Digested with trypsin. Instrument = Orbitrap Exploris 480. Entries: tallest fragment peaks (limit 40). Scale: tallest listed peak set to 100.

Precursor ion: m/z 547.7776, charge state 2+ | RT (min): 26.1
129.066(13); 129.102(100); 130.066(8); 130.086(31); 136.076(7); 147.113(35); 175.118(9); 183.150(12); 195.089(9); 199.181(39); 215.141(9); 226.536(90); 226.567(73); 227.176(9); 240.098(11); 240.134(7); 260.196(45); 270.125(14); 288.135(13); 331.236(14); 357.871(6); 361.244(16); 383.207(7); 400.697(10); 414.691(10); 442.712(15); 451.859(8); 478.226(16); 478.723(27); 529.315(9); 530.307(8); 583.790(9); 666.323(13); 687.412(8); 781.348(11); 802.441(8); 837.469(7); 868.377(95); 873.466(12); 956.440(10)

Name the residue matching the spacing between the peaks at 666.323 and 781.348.
The residue matching the gap of 115.025 is aspartate (D), residue mass 115.027.

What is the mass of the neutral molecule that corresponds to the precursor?
1093.541 Da, from (m/z − 1.00728) × 2.

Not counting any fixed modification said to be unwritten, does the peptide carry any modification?
The answer is no.

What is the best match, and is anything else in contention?
LISDEAYQR
Conf.: high
Runners-up: none close

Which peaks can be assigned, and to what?
y1 at 175.118 | y5 at 666.323 | y6 at 781.348 | y7 at 868.377 | b2 at 227.176 | a2 at 199.181 | immonium Y at 136.076

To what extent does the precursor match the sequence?
The m/z calculates to 547.7775, so the error is +0.2 ppm.